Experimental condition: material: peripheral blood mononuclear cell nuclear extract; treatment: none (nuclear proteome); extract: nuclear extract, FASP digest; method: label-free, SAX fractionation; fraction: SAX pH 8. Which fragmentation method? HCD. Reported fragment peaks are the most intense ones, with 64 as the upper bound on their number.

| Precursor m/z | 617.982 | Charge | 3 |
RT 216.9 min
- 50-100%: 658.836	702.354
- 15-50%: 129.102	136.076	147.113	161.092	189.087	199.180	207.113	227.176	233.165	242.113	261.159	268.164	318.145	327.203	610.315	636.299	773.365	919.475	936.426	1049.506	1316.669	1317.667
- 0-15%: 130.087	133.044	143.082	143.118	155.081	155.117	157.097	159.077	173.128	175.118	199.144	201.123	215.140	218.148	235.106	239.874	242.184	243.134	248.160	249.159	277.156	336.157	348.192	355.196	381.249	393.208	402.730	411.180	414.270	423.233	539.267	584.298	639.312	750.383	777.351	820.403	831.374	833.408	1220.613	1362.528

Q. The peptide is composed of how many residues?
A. It has 16 residues.

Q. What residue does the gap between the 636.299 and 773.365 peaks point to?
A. Observed 137.066, residue mass 137.059, matched to histidine (H).

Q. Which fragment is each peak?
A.
147.11,y1 +K
248.16,y2 +T
636.30,y5 +C[Carbamidomethyl]DL
773.37,y6 +H
936.43,y7 +Y
1049.51,y8 +I
610.32,y10++ +GI
1316.67,y11 +P
658.84,y11++
702.35,y12++ +S
584.30,y15+++ +SFL
189.09,b2 +TS
336.16,b3 +F
129.10,y1-H2O
130.09,y1-NH3
750.38,y13-NH3++
318.15,b3-H2O
161.09,a2
155.08,internal-PG
173.13,internal-LS-CO
199.18,internal-II-CO
201.12,internal-LS
207.11,internal-SF-CO
215.14,internal-LT
227.18,internal-II
233.17,internal-FL-CO
235.11,internal-SF
242.11,internal-SPG
249.16,internal-IY-CO
261.16,internal-FL
268.16,internal-PGI
277.16,internal-IY
348.19,internal-SFL
355.20,internal-LSPG
381.25,internal-PGII
133.04,imm C(cam)
136.08,imm Y
1317.67,y11 isotope

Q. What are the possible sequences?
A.
#1 TSFLSPGIIYHC[Carbamidomethyl]DLTK - near certain